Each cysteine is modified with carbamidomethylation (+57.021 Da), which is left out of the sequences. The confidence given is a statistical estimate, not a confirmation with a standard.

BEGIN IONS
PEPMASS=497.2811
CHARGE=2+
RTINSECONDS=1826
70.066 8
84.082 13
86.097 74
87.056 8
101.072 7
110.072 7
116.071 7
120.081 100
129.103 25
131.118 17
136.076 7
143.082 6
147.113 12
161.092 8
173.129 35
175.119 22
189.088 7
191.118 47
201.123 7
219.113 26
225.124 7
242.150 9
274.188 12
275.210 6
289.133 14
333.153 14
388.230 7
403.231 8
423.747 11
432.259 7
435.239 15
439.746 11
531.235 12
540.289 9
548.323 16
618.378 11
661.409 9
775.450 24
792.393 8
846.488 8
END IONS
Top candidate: FANLICKK - 99%
Modifications: only the fixed ones | Chemical formula: C45H76N12O11S | Precursor error: -0.1 ppm | Explained intensity: 65% | Stretches of unproven order: none
Peak annotations: y1 at 147.113 | y2 at 275.210 | y3 at 435.239 | y4 at 548.323 | y5 at 661.409 | y6 at 775.450 | y6++ at 388.230 | y7 at 846.488 | y7++ at 423.747 | b2 at 219.113 | b3 at 333.153 | y1-H2O at 129.103 | a2 at 191.118 | internal CK at 289.133 | Imm-K-NH3 at 84.082 | Imm-L/I at 86.097 | Imm-N at 87.056 | Imm-F at 120.081

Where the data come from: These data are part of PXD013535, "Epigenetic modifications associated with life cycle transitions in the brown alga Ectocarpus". The sample is from Ectocarpus siliculosus. Recorded for this sample: strain: Ec32; material: histones from isolated nuclei; extract: acid-extracted histones, SDS-PAGE gel band, protease digest. The sample was digested using trypsin. Precursors were fragmented using HCD; instrument: Q Exactive HF-X.